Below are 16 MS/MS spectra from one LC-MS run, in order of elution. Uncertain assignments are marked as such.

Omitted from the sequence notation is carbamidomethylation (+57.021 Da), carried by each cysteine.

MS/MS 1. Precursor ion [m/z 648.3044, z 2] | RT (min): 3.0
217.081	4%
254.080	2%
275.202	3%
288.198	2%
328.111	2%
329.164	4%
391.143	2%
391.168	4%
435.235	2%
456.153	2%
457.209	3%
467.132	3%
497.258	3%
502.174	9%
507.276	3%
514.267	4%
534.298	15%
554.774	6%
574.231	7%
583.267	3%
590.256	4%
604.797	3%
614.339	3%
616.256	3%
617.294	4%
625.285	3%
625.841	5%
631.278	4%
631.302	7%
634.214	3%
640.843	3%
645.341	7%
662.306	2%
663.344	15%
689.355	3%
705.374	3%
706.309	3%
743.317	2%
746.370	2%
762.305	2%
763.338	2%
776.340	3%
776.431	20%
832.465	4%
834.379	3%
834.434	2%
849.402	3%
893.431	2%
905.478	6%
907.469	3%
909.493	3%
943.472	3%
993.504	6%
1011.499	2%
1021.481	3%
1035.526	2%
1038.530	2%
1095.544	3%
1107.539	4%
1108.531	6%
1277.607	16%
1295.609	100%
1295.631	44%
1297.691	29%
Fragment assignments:
y2	275.202
b4	391.143
y3	435.235
b5-18	502.174
y4	534.298
y10(2+)	604.797
y5-18	645.341
y5	663.344
b7	762.305
y6	776.431
y7	905.478
y9	1107.539
p	1295.609
First choice: STDSEIEVCKK (99%)
Error: -10.2 ppm
Matched intensity: 43%
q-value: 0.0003
Taxon: Mus musculus
Order not fixed by the main ion series: D3-S4

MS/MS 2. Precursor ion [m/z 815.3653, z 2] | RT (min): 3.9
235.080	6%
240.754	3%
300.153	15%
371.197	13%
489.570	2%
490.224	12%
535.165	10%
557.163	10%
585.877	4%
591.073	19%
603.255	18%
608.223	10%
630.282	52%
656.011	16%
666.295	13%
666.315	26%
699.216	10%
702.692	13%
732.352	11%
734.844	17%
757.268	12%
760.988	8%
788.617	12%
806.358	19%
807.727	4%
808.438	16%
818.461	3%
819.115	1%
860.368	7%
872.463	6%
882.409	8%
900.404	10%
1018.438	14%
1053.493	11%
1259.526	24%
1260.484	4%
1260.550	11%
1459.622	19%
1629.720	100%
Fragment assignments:
b3	300.153
b4	371.197
y4	490.224
y13(2+)	630.282
p-18(2+)	806.358
y8	860.368
y10	1018.438
b12	1053.493
y13	1259.526
y15	1459.622
p	1629.720
First choice: VAEAPSGGTEPGSEGER (90%)
Error: -7.2 ppm
Matched intensity: 50%
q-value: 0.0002
Taxon: Mus musculus
Order not fixed by the main ion series: V1-A2, P5-G7, G8-T9, E10-G12, E14-R17

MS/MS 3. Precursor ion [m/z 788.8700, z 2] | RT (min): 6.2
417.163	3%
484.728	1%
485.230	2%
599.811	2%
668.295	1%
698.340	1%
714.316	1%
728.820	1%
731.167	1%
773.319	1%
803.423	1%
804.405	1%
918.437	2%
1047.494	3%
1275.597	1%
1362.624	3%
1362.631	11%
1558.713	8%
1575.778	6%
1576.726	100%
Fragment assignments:
b4	417.163
y7	803.423
y8	918.437
y9	1047.494
y11	1275.597
y12	1362.631
p	1576.726
First choice: DVSDIEDDKDGIQK (90%)
Error: -0.6 ppm
Matched intensity: 81%
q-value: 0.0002
Taxon: Mus musculus
Order not fixed by the main ion series: D1-V2, D8-K14

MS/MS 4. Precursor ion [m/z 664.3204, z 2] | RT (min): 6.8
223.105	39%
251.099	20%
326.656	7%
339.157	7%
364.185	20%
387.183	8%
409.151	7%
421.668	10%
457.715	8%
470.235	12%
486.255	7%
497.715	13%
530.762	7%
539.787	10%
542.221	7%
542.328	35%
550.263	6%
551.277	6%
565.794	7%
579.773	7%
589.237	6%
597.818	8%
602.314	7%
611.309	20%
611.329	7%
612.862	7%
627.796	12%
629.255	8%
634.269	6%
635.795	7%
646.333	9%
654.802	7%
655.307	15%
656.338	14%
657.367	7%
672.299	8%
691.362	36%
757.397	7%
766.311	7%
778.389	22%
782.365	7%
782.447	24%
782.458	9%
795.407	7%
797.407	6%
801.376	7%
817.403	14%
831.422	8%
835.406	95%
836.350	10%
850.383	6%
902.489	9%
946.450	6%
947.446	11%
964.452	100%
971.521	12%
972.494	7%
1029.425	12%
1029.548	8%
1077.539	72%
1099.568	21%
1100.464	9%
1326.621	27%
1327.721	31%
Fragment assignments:
a2	223.105
b2	251.099
b3	364.185
int. LEGS	387.183
y10-17(2+)	530.762
p-18(2+)	655.307
y6	691.362
y7	778.389
y8-18	817.403
y8	835.406
y9-18	946.450
y9	964.452
y10	1077.539
First choice: SYLEGSSDTQLK (90%)
Error: -3.1 ppm
Matched intensity: 46%
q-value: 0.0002
Taxon: Mus musculus
Order not fixed by the main ion series: S1-Y2, S7-K12

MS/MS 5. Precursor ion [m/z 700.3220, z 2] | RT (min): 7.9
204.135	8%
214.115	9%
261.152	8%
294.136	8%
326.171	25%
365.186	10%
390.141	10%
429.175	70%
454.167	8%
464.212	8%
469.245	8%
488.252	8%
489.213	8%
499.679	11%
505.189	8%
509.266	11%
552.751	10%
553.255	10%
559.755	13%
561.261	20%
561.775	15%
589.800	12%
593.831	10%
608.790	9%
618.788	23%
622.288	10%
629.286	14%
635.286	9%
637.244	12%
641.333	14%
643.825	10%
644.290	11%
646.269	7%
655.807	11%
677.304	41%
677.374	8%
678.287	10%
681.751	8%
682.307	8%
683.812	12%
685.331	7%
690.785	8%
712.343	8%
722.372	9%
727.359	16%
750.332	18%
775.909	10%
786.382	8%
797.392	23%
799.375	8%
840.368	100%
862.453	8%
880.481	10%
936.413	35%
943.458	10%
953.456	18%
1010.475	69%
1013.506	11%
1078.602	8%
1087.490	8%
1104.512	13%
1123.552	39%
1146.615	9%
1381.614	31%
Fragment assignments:
y2	204.135
b3-64	326.171
b4-18	429.175
y6	677.304
y7	840.368
y8-17	936.413
y8	953.456
y9	1010.475
y10	1123.552
First choice: EM(ox)LGLYTENEGK (99%)
Error: -3.0 ppm
Matched intensity: 40%
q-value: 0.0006
Taxon: Mus musculus
Order not fixed by the main ion series: E1-M2, T7-E10, G11-K12

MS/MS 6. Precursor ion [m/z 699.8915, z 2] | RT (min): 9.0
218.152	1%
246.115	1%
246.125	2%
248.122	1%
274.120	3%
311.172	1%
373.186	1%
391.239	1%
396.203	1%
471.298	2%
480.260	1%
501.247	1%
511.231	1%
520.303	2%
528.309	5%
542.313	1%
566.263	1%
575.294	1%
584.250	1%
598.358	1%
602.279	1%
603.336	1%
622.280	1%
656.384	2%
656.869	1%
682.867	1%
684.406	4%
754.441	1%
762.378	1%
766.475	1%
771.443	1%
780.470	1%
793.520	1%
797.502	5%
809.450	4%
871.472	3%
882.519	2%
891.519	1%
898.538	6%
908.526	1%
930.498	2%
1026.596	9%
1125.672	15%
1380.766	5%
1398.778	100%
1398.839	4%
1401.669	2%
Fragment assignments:
y2	218.152
a2	246.125
b2	274.120
int. PVN	311.172
b3	373.186
b4	501.247
y5	528.309
y11(2+)	656.384
y6	684.406
y7-17	780.470
y7	797.502
b7	871.472
y8	898.538
y9	1026.596
y10	1125.672
p	1398.778
First choice: SWVQTLRPVNAK (99%)
Error: -6.8 ppm
Matched intensity: 76%
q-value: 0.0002
Taxon: Mus musculus
Order not fixed by the main ion series: P8-N10, A11-K12

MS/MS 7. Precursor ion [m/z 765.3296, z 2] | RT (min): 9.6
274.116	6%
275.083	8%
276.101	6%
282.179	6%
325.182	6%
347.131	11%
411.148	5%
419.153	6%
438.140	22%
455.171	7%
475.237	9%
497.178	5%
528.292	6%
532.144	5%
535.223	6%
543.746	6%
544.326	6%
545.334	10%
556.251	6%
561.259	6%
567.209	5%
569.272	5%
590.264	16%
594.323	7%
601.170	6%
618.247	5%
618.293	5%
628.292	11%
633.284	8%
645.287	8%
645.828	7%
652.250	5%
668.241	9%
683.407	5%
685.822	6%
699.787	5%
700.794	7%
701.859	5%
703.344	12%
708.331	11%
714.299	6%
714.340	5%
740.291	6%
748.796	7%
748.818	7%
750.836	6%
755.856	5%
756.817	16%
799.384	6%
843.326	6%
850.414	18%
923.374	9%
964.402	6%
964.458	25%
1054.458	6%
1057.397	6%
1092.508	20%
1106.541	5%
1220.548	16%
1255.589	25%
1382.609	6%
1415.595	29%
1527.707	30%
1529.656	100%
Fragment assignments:
b2	275.083
b3	438.140
y3	475.237
y4	590.264
y9(2+)	628.292
y10-17(2+)	699.787
y5	703.344
p-17(2+)	756.817
y6	850.414
b7-17	923.374
y7	964.458
y8	1092.508
y9	1255.589
y10	1415.595
p	1529.656
First choice: NCYQNFLDYHR (99%)
Error: -4.6 ppm
Matched intensity: 49%
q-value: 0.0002
Taxon: Mus musculus
Order not fixed by the main ion series: Y9-R11

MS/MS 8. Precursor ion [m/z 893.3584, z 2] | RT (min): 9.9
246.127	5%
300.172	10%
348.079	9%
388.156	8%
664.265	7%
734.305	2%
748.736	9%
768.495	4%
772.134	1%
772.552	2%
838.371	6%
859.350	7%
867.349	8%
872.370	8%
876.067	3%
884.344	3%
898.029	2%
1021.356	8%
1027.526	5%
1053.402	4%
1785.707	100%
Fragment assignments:
b2	300.172
y5	664.265
p-18(2+)	884.344
y9	1053.402
p	1785.707
First choice: WIICCCGATECEAR (60%)

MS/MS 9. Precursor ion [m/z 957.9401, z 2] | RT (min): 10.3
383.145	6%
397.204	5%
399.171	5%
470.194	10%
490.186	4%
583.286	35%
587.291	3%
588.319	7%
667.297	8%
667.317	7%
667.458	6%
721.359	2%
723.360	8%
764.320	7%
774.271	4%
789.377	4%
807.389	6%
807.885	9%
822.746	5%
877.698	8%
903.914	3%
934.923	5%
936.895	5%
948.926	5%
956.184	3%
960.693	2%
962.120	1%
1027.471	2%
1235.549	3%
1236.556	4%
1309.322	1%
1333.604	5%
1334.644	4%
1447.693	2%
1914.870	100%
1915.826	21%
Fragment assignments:
b3	399.171
b4	470.194
b5	583.286
y7	789.377
y15(2+)	807.389
y15(2+) isotope	807.885
p-18(2+)	948.926
y11	1235.549
y11 isotope	1236.556
p	1914.870
First choice: WDPAIPSCQADSGLQNR (90%)
Error: -1.8 ppm
Matched intensity: 57%
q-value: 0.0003
Taxon: Mus musculus
Order not fixed by the main ion series: W1-D2, S7-A10, D11-R17

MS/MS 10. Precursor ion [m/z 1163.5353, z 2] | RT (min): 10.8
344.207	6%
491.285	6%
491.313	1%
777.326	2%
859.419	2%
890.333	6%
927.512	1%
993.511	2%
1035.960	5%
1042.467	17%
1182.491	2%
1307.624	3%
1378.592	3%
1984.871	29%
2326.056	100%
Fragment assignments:
y5	491.285
b7	859.419
y20(2+)	1042.467
y14	1307.624
b11	1378.592
y19	1984.871
p	2326.056
First choice: EIVPYQECPDFGSGAGQSASVK (90%)
Error: -1.0 ppm
Matched intensity: 86%
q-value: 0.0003
Taxon: Mus musculus
Order not fixed by the main ion series: E1-I2, P4-E7, P9-F11, G12-Q17, S18-K22

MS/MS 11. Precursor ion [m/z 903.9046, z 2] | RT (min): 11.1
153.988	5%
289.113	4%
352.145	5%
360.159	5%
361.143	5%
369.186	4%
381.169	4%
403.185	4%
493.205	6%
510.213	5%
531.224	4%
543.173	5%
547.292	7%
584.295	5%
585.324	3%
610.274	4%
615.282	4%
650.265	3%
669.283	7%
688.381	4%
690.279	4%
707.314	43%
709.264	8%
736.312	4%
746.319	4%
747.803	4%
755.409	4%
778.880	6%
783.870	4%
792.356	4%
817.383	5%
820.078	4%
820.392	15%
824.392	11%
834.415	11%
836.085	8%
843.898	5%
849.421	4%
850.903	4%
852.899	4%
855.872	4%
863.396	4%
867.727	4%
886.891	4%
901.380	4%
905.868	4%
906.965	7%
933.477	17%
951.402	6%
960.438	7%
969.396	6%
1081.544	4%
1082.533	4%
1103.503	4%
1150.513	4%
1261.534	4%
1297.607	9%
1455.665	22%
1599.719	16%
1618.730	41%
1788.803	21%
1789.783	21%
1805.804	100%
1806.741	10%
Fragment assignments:
b3	352.145
b5	510.213
y5	547.292
y6-17	690.279
y6	707.314
b7-18	709.264
y7	820.392
y8	933.477
b9-18	969.396
y11	1297.607
y13	1455.665
y14	1618.730
First choice: STYGTGCFLLCNTGQK (90%)
Error: -7.2 ppm
Matched intensity: 32%
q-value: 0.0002
Taxon: Mus musculus
Order not fixed by the main ion series: S1-T2, G4-T5, G6-F8, N12-K16

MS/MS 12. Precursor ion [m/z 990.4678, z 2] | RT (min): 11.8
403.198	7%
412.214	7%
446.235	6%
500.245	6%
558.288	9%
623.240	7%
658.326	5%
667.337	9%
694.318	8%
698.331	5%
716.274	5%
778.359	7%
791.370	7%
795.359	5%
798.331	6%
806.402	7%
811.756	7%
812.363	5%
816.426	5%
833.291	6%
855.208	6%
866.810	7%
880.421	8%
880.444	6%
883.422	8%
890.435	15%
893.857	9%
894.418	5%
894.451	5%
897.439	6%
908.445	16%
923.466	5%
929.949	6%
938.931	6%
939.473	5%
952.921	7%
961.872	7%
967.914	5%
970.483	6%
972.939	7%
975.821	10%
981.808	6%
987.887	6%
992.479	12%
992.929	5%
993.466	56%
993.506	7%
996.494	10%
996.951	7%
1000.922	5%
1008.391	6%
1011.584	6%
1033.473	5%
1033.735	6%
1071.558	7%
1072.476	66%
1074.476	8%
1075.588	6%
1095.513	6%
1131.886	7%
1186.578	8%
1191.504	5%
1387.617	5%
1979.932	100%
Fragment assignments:
b4-18	412.214
y5	558.288
b7-17	778.359
b7	795.359
y16(2+)	883.422
b8-18	890.435
b8	908.445
y10	1072.476
First choice: TLSQMSFIPDSSQPEQGK (60%)

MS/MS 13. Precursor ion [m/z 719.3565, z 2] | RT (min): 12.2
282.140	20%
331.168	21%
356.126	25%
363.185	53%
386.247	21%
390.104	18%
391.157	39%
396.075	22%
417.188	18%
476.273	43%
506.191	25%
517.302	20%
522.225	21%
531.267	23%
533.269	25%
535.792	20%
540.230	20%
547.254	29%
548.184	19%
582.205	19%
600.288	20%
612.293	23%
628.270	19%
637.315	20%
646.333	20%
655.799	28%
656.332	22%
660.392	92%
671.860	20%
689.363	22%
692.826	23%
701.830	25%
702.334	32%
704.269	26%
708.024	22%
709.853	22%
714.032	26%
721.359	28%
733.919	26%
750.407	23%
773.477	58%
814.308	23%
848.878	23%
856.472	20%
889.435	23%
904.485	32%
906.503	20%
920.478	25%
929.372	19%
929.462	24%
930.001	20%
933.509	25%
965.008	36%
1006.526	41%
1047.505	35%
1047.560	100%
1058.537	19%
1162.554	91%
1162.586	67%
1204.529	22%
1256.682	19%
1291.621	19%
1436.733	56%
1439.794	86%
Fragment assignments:
y3	363.185
b3	391.157
y4	476.273
y11-17(2+)	637.315
y6	660.392
y7	773.477
y8	933.509
y9	1047.560
y10	1162.586
b11	1291.621
First choice: FQDNCLALLESK (99%)
Error: +1.0 ppm
Matched intensity: 27%
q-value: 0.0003
Taxon: Mus musculus
Order not fixed by the main ion series: F1-Q2, A7-L8, E10-S11

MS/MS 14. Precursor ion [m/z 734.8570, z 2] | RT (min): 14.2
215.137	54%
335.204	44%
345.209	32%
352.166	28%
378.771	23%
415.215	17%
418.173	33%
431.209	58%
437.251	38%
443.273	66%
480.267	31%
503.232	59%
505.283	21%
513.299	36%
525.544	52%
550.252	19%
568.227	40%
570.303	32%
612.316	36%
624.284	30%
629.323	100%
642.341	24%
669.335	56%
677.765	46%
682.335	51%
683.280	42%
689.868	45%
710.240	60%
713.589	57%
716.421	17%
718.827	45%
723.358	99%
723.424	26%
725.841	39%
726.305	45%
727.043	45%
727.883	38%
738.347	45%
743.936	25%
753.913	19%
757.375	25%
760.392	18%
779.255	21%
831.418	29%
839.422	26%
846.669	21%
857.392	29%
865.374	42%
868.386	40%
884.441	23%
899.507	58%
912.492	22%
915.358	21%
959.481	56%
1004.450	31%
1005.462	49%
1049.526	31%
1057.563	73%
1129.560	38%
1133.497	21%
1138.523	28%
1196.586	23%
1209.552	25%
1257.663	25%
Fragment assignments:
y3	345.209
b5	612.316
p-18(2+)	725.841
y8	857.392
y9	1004.450
First choice: IFGFFNDGEPPTK (90%)
Error: -2.7 ppm
Matched intensity: 7%
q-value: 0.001
Taxon: Mus musculus
Order not fixed by the main ion series: I1-F4, N6-P10, P11-K13

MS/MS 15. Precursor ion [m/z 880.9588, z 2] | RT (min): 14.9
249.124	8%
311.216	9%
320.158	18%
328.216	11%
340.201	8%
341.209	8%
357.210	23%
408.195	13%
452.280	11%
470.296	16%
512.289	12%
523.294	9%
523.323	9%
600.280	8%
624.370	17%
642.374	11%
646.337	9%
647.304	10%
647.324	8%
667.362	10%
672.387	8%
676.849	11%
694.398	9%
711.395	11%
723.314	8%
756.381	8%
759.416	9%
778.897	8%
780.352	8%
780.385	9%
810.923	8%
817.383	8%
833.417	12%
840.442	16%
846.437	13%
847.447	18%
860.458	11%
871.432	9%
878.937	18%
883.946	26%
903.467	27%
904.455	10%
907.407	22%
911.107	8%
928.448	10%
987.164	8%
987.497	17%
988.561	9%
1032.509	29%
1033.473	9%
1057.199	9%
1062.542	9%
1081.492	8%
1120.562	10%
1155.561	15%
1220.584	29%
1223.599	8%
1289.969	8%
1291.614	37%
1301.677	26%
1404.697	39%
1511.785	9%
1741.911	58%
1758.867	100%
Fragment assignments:
b4	357.210
b5-18	452.280
b5	470.296
b6-18	523.323
b7-18	624.370
b7	642.374
y5	646.337
b8-18	711.395
y6	759.416
b9-18	840.442
y7	846.437
y8	903.467
y9	1032.509
y11	1220.584
y12	1291.614
b13	1301.677
y13	1404.697
First choice: AATIIATSEGSLWGLDR (99%)
Error: -4.2 ppm
Matched intensity: 34%
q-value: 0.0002
Taxon: Mus musculus
Order not fixed by the main ion series: A1-I4, G14-R17

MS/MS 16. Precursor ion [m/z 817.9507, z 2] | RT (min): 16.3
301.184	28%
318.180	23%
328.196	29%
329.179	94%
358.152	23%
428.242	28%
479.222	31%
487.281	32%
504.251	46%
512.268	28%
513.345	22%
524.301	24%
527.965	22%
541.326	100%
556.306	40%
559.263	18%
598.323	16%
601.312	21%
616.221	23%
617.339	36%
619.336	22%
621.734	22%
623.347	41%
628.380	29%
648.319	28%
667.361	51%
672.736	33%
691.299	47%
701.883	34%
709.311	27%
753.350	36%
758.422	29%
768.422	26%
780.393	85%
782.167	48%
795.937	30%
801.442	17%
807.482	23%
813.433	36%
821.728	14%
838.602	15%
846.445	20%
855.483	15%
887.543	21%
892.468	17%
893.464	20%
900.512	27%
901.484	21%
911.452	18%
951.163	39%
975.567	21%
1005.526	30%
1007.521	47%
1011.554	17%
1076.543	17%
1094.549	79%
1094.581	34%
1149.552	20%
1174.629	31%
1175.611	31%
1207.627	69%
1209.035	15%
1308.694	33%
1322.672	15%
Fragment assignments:
a3	301.184
b3	329.179
b4	428.242
y4	504.251
b5-17	524.301
b5	541.326
y5	617.339
y12-17(2+)	701.883
y13-18(2+)	758.422
y6	780.393
b8	855.483
y8	1007.521
y9-18	1076.543
y9	1094.549
y10	1207.627
First choice: TNLVLSNIYIWGNK (99%)
Error: +2.5 ppm
Matched intensity: 36%
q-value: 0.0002
Taxon: Mus musculus
Order not fixed by the main ion series: T1-L3, N7-I8, W11-K14

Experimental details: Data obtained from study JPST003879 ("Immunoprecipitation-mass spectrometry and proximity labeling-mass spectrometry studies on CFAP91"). Organism: Mus musculus. The study asks which proteins interact with or lie close to the radial spoke 3 protein CFAP91 in mouse testis and sperm. Testis lysates from wild-type mice and from Cfap91 knockout mice rescued with a CFAP91-BioID2-3xFLAG transgene were immunoprecipitated with anti-FLAG. Sperm from the same genotypes were biotin-labelled and streptavidin pull-downs were analysed by LC-MS/MS. Sample details: method: nanoLC-MS/MS, timsTOF Pro. For digestion, trypsin was used.